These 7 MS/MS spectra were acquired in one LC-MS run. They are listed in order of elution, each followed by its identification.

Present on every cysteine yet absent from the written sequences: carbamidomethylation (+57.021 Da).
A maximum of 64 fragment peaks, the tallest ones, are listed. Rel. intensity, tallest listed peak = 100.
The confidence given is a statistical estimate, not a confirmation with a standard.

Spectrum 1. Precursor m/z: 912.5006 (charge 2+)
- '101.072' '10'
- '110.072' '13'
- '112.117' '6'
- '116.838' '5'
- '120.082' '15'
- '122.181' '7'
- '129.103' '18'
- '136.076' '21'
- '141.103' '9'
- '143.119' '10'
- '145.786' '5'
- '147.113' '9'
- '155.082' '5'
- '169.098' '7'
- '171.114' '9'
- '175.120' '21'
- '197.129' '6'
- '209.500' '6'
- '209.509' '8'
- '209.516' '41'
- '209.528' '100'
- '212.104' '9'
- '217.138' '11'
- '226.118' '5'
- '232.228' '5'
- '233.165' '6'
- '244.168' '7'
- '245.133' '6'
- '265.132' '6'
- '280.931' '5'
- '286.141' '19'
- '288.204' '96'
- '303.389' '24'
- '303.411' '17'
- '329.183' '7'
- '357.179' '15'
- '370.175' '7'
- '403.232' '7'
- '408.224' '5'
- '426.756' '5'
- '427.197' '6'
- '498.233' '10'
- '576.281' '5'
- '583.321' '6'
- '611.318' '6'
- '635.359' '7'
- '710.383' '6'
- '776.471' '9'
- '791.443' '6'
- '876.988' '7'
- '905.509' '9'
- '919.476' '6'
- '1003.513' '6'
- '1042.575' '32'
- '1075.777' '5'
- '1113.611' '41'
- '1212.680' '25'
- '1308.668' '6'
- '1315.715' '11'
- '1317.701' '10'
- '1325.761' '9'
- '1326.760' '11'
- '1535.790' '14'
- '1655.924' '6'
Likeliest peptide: APNSQLVAHEFILDIR as its M+1 isotope (secure)
Calculated mass: 1821.9737 Da
Fragment matches:
- '101.072' '10' = Q immonium
- '110.072' '13' = H immonium
- '112.117' '6' = ?
- '116.838' '5' = ?
- '120.082' '15' = F immonium
- '122.181' '7' = ?
- '129.103' '18' = ?
- '136.076' '21' = ?
- '141.103' '9' = a2
- '143.119' '10' = int(VA-CO)
- '145.786' '5' = ?
- '147.113' '9' = ?
- '155.082' '5' = ?
- '169.098' '7' = b2
- '171.114' '9' = int(VA)
- '175.120' '21' = y1
- '197.129' '6' = ?
- '209.500' '6' = ?
- '209.509' '8' = ?
- '209.516' '41' = ?
- '209.528' '100' = ?
- '212.104' '9' = int(PN)
- '217.138' '11' = ?
- '226.118' '5' = ?
- '232.228' '5' = ?
- '233.165' '6' = ?
- '244.168' '7' = ?
- '245.133' '6' = ?
- '265.132' '6' = b3-H2O
- '280.931' '5' = ?
- '286.141' '19' = ?
- '288.204' '96' = y2
- '303.389' '24' = ?
- '303.411' '17' = ?
- '329.183' '7' = int(SQL)
- '357.179' '15' = ?
- '370.175' '7' = b4
- '403.232' '7' = y3
- '408.224' '5' = ?
- '426.756' '5' = ?
- '427.197' '6' = int(PNSQ)
- '498.233' '10' = b5
- '576.281' '5' = ?
- '583.321' '6' = a6
- '611.318' '6' = b6
- '635.359' '7' = ?
- '710.383' '6' = b7
- '776.471' '9' = y6
- '791.443' '6' = ?
- '876.988' '7' = ?
- '905.509' '9' = y7
- '919.476' '6' = ?
- '1003.513' '6' = ?
- '1042.575' '32' = y8
- '1075.777' '5' = ?
- '1113.611' '41' = y9
- '1212.680' '25' = y10
- '1308.668' '6' = ?
- '1315.715' '11' = ?
- '1317.701' '10' = ?
- '1325.761' '9' = y11
- '1326.760' '11' = y11 isotope
- '1535.790' '14' = b14
- '1655.924' '6' = ?

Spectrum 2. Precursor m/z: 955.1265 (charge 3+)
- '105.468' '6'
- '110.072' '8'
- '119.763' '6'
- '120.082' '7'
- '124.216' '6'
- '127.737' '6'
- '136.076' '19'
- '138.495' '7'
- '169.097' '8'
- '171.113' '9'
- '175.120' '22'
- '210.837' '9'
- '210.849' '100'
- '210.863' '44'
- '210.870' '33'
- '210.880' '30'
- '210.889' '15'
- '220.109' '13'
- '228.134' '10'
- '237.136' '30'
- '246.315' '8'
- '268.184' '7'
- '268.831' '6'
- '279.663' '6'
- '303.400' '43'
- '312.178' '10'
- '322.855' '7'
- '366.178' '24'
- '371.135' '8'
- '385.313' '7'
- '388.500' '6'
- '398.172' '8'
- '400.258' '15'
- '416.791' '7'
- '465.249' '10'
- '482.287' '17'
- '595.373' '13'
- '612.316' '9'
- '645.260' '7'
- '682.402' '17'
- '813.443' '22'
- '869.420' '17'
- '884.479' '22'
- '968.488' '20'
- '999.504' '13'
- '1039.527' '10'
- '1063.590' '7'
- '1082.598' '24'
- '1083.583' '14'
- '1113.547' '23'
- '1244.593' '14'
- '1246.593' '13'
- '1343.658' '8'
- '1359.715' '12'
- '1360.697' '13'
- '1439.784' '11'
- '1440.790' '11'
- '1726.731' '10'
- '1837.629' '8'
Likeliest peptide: VHEVFEQVANSYDVMNDAMSLGIHR as its M+2 isotope (secure)
Calculated mass: 2860.3272 Da
Fragment matches:
- '105.468' '6' = ?
- '110.072' '8' = H immonium
- '119.763' '6' = ?
- '120.082' '7' = F immonium
- '124.216' '6' = ?
- '127.737' '6' = ?
- '136.076' '19' = Y immonium
- '138.495' '7' = ?
- '169.097' '8' = ?
- '171.113' '9' = ?
- '175.120' '22' = y1
- '210.837' '9' = ?
- '210.849' '100' = ?
- '210.863' '44' = ?
- '210.870' '33' = ?
- '210.880' '30' = ?
- '210.889' '15' = ?
- '220.109' '13' = ?
- '228.134' '10' = ?
- '237.136' '30' = b2
- '246.315' '8' = ?
- '268.184' '7' = ?
- '268.831' '6' = ?
- '279.663' '6' = ?
- '303.400' '43' = ?
- '312.178' '10' = y2
- '322.855' '7' = ?
- '366.178' '24' = b3
- '371.135' '8' = ?
- '385.313' '7' = ?
- '388.500' '6' = ?
- '398.172' '8' = ?
- '400.258' '15' = ?
- '416.791' '7' = ?
- '465.249' '10' = b4
- '482.287' '17' = y4
- '595.373' '13' = y5
- '612.316' '9' = b5
- '645.260' '7' = ?
- '682.402' '17' = y6
- '813.443' '22' = y7
- '869.420' '17' = b7
- '884.479' '22' = y8
- '968.488' '20' = b8
- '999.504' '13' = y9
- '1039.527' '10' = b9
- '1063.590' '7' = ?
- '1082.598' '24' = ?
- '1083.583' '14' = ?
- '1113.547' '23' = y10
- '1244.593' '14' = y11
- '1246.593' '13' = ?
- '1343.658' '8' = y12
- '1359.715' '12' = ?
- '1360.697' '13' = ?
- '1439.784' '11' = ?
- '1440.790' '11' = ?
- '1726.731' '10' = ?
- '1837.629' '8' = ?

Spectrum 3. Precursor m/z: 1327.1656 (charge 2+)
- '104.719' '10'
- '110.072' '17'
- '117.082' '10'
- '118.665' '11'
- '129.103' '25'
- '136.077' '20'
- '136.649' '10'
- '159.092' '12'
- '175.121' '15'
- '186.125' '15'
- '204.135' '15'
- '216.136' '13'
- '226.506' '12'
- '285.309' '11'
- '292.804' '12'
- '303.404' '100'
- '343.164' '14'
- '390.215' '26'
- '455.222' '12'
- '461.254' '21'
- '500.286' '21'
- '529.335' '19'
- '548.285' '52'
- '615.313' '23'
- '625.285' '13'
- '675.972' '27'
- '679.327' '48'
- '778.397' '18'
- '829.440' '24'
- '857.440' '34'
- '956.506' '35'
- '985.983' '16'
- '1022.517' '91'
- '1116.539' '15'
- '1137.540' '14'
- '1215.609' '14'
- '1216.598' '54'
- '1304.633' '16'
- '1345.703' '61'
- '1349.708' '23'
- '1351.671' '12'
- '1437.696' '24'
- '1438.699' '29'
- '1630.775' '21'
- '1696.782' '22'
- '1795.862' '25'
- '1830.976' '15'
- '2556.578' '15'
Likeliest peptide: SKQGVDEIVCVSVNDPFVMSAWGK as its M+1 isotope (probable)
Calculated mass: 2651.2724 Da
Fragment matches:
- '104.719' '10' = ?
- '110.072' '17' = ?
- '117.082' '10' = ?
- '118.665' '11' = ?
- '129.103' '25' = y1-H2O
- '136.077' '20' = ?
- '136.649' '10' = ?
- '159.092' '12' = W immonium
- '175.121' '15' = ?
- '186.125' '15' = y2-H2O
- '204.135' '15' = y2
- '216.136' '13' = b2
- '226.506' '12' = ?
- '285.309' '11' = ?
- '292.804' '12' = ?
- '303.404' '100' = ?
- '343.164' '14' = ?
- '390.215' '26' = y3
- '455.222' '12' = ?
- '461.254' '21' = y4
- '500.286' '21' = b5
- '529.335' '19' = ?
- '548.285' '52' = y5
- '615.313' '23' = b6
- '625.285' '13' = ?
- '675.972' '27' = ?
- '679.327' '48' = y6
- '778.397' '18' = y7
- '829.440' '24' = a8
- '857.440' '34' = b8
- '956.506' '35' = b9
- '985.983' '16' = ?
- '1022.517' '91' = y9
- '1116.539' '15' = b10
- '1137.540' '14' = y10
- '1215.609' '14' = b11
- '1216.598' '54' = ?
- '1304.633' '16' = ?
- '1345.703' '61' = ?
- '1349.708' '23' = ?
- '1351.671' '12' = ?
- '1437.696' '24' = y13
- '1438.699' '29' = y13 isotope
- '1630.775' '21' = b15
- '1696.782' '22' = y15
- '1795.862' '25' = y16
- '1830.976' '15' = ?
- '2556.578' '15' = ?

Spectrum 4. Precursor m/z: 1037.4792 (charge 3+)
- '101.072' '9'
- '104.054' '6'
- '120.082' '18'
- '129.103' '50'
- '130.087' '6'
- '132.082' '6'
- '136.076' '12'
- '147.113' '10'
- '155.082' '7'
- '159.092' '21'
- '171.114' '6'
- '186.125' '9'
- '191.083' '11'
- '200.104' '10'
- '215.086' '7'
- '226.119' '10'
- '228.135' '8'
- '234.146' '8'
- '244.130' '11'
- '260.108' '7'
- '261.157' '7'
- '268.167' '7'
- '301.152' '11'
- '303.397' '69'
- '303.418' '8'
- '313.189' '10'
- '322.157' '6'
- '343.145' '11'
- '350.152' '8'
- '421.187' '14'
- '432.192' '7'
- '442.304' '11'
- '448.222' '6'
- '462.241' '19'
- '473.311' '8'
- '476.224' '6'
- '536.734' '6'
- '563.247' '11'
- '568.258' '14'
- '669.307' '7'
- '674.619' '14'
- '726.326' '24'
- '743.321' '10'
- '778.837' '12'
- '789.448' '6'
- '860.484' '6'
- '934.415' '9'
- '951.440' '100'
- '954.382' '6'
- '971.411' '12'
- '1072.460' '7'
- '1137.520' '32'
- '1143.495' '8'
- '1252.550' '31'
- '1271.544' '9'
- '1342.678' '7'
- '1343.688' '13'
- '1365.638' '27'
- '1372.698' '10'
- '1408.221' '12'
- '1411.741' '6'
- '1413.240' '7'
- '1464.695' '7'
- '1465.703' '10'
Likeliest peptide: QAIDDDANQTAQMTAAVLDWPQGTFCNK as its M+1 isotope (secure)
Calculated mass: 3108.3917 Da
Fragment matches:
- '101.072' '9' = a1
- '104.054' '6' = M immonium
- '120.082' '18' = F immonium
- '129.103' '50' = y1-H2O
- '130.087' '6' = y1-NH3
- '132.082' '6' = ?
- '136.076' '12' = ?
- '147.113' '10' = y1
- '155.082' '7' = ?
- '159.092' '21' = W immonium
- '171.114' '6' = int(AV)
- '186.125' '9' = ?
- '191.083' '11' = ?
- '200.104' '10' = b2
- '215.086' '7' = ?
- '226.119' '10' = int(PQ)
- '228.135' '8' = ?
- '234.146' '8' = ?
- '244.130' '11' = y2-NH3
- '260.108' '7' = int(QM)
- '261.157' '7' = y2
- '268.167' '7' = ?
- '301.152' '11' = int(QTA)
- '303.397' '69' = ?
- '303.418' '8' = ?
- '313.189' '10' = b3
- '322.157' '6' = ?
- '343.145' '11' = ?
- '350.152' '8' = ?
- '421.187' '14' = y3
- '432.192' '7' = int(TAQM)
- '442.304' '11' = ?
- '448.222' '6' = ?
- '462.241' '19' = ?
- '473.311' '8' = ?
- '476.224' '6' = y8^2
- '536.734' '6' = ?
- '563.247' '11' = ?
- '568.258' '14' = y4
- '669.307' '7' = y5
- '674.619' '14' = ?
- '726.326' '24' = y6
- '743.321' '10' = ?
- '778.837' '12' = ?
- '789.448' '6' = ?
- '860.484' '6' = ?
- '934.415' '9' = y8-NH3
- '951.440' '100' = y8
- '954.382' '6' = b9-NH3
- '971.411' '12' = b9
- '1072.460' '7' = b10
- '1137.520' '32' = y9
- '1143.495' '8' = b11
- '1252.550' '31' = y10
- '1271.544' '9' = b12
- '1342.678' '7' = ?
- '1343.688' '13' = ?
- '1365.638' '27' = y11
- '1372.698' '10' = ?
- '1408.221' '12' = ?
- '1411.741' '6' = ?
- '1413.240' '7' = ?
- '1464.695' '7' = y12
- '1465.703' '10' = y12 isotope

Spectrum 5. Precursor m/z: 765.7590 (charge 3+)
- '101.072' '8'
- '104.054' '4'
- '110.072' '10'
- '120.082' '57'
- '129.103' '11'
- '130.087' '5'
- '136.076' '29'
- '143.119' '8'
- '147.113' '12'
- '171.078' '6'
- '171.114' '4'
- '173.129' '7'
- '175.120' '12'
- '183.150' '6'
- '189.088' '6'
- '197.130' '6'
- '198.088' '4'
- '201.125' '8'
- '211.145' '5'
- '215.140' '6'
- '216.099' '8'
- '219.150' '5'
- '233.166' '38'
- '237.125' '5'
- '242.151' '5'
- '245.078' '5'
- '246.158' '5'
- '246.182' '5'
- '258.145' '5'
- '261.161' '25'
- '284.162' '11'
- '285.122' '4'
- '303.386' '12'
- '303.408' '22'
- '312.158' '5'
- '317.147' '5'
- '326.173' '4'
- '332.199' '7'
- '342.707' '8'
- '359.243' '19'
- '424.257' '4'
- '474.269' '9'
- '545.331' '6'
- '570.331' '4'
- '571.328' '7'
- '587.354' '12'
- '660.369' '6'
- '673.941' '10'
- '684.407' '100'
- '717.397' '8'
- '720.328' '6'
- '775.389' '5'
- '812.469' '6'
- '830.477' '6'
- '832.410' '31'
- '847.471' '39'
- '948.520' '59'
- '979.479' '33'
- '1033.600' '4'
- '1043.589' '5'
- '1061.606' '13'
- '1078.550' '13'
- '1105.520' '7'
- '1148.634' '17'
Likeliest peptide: FLAGSLAGITSQSLTYPLDLAR as its M+1 isotope (secure)
Calculated mass: 2293.2318 Da
Fragment matches:
- '101.072' '8' = Q immonium
- '104.054' '4' = ?
- '110.072' '10' = ?
- '120.082' '57' = F immonium
- '129.103' '11' = ?
- '130.087' '5' = ?
- '136.076' '29' = Y immonium
- '143.119' '8' = int(GI-CO)
- '147.113' '12' = ?
- '171.078' '6' = int(TS-H2O)
- '171.114' '4' = int(GI)
- '173.129' '7' = int(SL-CO)
- '175.120' '12' = y1
- '183.150' '6' = int(PL-CO)
- '189.088' '6' = int(TS)
- '197.130' '6' = int(IT-H2O)
- '198.088' '4' = int(SQ-H2O)
- '201.125' '8' = int(SL)
- '211.145' '5' = int(PL)
- '215.140' '6' = int(IT)
- '216.099' '8' = int(SQ)
- '219.150' '5' = ?
- '233.166' '38' = a2
- '237.125' '5' = ?
- '242.151' '5' = int(LAG)
- '245.078' '5' = ?
- '246.158' '5' = y2
- '246.182' '5' = ?
- '258.145' '5' = int(GSL)
- '261.161' '25' = b2
- '284.162' '11' = ?
- '285.122' '4' = ?
- '303.386' '12' = ?
- '303.408' '22' = ?
- '312.158' '5' = ?
- '317.147' '5' = int(TSQ)
- '326.173' '4' = int(PLD)
- '332.199' '7' = b3
- '342.707' '8' = y6^2
- '359.243' '19' = y3
- '424.257' '4' = ?
- '474.269' '9' = y4
- '545.331' '6' = ?
- '570.331' '4' = y5-NH3
- '571.328' '7' = b6-H2O
- '587.354' '12' = y5
- '660.369' '6' = b7
- '673.941' '10' = ?
- '684.407' '100' = y6
- '717.397' '8' = b8
- '720.328' '6' = ?
- '775.389' '5' = ?
- '812.469' '6' = b9-H2O
- '830.477' '6' = b9
- '832.410' '31' = ?
- '847.471' '39' = y7
- '948.520' '59' = y8
- '979.479' '33' = ?
- '1033.600' '4' = ?
- '1043.589' '5' = y9-H2O
- '1061.606' '13' = y9
- '1078.550' '13' = ?
- '1105.520' '7' = ?
- '1148.634' '17' = y10

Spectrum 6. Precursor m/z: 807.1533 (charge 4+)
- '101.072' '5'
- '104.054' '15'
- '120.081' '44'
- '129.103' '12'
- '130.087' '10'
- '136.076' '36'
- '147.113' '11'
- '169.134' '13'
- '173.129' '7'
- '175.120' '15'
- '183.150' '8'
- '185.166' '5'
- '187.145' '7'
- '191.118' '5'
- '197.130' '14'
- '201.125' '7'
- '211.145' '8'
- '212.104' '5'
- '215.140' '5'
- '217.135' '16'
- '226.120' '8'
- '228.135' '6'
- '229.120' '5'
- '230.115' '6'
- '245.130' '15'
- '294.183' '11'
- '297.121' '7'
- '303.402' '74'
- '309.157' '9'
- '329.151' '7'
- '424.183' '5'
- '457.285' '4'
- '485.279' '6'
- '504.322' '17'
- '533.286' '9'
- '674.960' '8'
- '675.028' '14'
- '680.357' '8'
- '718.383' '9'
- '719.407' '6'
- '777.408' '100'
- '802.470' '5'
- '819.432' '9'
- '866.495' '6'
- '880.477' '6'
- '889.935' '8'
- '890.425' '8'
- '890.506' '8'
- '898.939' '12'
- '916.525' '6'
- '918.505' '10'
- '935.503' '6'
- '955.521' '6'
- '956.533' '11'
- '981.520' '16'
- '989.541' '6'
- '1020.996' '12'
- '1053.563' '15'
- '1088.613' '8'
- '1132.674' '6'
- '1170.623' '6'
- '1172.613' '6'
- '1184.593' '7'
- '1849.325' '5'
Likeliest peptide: WLRDESNSHLVGETATPFMYLPFGFGPR as its M+1 isotope (probable)
Calculated mass: 3223.5549 Da
Fragment matches:
- '101.072' '5' = ?
- '104.054' '15' = M immonium
- '120.081' '44' = F immonium
- '129.103' '12' = ?
- '130.087' '10' = ?
- '136.076' '36' = Y immonium
- '147.113' '11' = ?
- '169.134' '13' = ?
- '173.129' '7' = ?
- '175.120' '15' = y1
- '183.150' '8' = ?
- '185.166' '5' = ?
- '187.145' '7' = ?
- '191.118' '5' = ?
- '197.130' '14' = ?
- '201.125' '7' = ?
- '211.145' '8' = ?
- '212.104' '5' = ?
- '215.140' '5' = ?
- '217.135' '16' = ?
- '226.120' '8' = ?
- '228.135' '6' = ?
- '229.120' '5' = ?
- '230.115' '6' = ?
- '245.130' '15' = ?
- '294.183' '11' = ?
- '297.121' '7' = ?
- '303.402' '74' = ?
- '309.157' '9' = ?
- '329.151' '7' = ?
- '424.183' '5' = ?
- '457.285' '4' = ?
- '485.279' '6' = ?
- '504.322' '17' = ?
- '533.286' '9' = y5
- '674.960' '8' = ?
- '675.028' '14' = ?
- '680.357' '8' = y6
- '718.383' '9' = ?
- '719.407' '6' = ?
- '777.408' '100' = y7
- '802.470' '5' = ?
- '819.432' '9' = ?
- '866.495' '6' = ?
- '880.477' '6' = ?
- '889.935' '8' = b16-H2O^2
- '890.425' '8' = b16-NH3^2
- '890.506' '8' = y8
- '898.939' '12' = b16^2
- '916.525' '6' = ?
- '918.505' '10' = ?
- '935.503' '6' = ?
- '955.521' '6' = ?
- '956.533' '11' = ?
- '981.520' '16' = ?
- '989.541' '6' = ?
- '1020.996' '12' = b18^2
- '1053.563' '15' = y9
- '1088.613' '8' = ?
- '1132.674' '6' = ?
- '1170.623' '6' = ?
- '1172.613' '6' = ?
- '1184.593' '7' = y10
- '1849.325' '5' = ?

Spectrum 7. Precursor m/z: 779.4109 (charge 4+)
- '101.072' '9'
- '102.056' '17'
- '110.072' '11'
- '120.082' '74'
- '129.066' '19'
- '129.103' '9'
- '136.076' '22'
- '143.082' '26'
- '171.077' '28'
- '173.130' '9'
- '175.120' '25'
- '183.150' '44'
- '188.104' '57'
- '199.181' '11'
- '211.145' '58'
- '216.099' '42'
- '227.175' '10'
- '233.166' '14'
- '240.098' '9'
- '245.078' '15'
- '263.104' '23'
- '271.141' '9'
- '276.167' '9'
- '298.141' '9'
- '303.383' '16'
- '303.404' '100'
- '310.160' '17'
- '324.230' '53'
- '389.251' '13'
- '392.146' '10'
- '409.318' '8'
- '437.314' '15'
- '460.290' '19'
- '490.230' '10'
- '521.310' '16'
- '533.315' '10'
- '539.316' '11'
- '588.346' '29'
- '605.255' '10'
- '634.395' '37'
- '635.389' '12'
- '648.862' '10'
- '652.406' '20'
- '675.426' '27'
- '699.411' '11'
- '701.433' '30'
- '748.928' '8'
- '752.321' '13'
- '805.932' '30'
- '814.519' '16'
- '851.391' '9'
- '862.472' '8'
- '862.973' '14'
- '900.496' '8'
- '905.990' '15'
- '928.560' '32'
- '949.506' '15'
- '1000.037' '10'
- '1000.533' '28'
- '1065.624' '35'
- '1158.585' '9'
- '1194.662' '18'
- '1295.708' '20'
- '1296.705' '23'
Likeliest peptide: NTPILIFDEATSSLDSITEHNILQALTR as its M+2 isotope (secure)
Calculated mass: 3111.6088 Da
Fragment matches:
- '101.072' '9' = Q immonium
- '102.056' '17' = E immonium
- '110.072' '11' = H immonium
- '120.082' '74' = F immonium
- '129.066' '19' = ?
- '129.103' '9' = ?
- '136.076' '22' = ?
- '143.082' '26' = ?
- '171.077' '28' = ?
- '173.130' '9' = ?
- '175.120' '25' = y1
- '183.150' '44' = int(PI-CO)
- '188.104' '57' = a2
- '199.181' '11' = int(IL-CO)
- '211.145' '58' = int(PI)
- '216.099' '42' = b2
- '227.175' '10' = int(IL)
- '233.166' '14' = ?
- '240.098' '9' = ?
- '245.078' '15' = int(DE)
- '263.104' '23' = int(FD)
- '271.141' '9' = ?
- '276.167' '9' = y2
- '298.141' '9' = ?
- '303.383' '16' = ?
- '303.404' '100' = ?
- '310.160' '17' = ?
- '324.230' '53' = int(PIL)
- '389.251' '13' = y3
- '392.146' '10' = int(FDE)
- '409.318' '8' = ?
- '437.314' '15' = int(PILI)
- '460.290' '19' = y4
- '490.230' '10' = ?
- '521.310' '16' = b5-H2O
- '533.315' '10' = y9^2
- '539.316' '11' = b5
- '588.346' '29' = y5
- '605.255' '10' = ?
- '634.395' '37' = b6-H2O
- '635.389' '12' = ?
- '648.862' '10' = ?
- '652.406' '20' = b6
- '675.426' '27' = ?
- '699.411' '11' = int(PILIFD)
- '701.433' '30' = y6
- '748.928' '8' = ?
- '752.321' '13' = ?
- '805.932' '30' = y14^2
- '814.519' '16' = y7
- '851.391' '9' = ?
- '862.472' '8' = y15^2
- '862.973' '14' = y15^2 isotope
- '900.496' '8' = ?
- '905.990' '15' = y16^2
- '928.560' '32' = y8
- '949.506' '15' = y17^2
- '1000.037' '10' = y18^2
- '1000.533' '28' = y18^2 isotope
- '1065.624' '35' = y9
- '1158.585' '9' = ?
- '1194.662' '18' = y10
- '1295.708' '20' = y11
- '1296.705' '23' = y11 isotope

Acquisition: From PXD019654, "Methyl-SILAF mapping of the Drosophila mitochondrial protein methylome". The sample is from Drosophila melanogaster. The digest was prepared with trypsin. MS/MS fragmentation: HCD.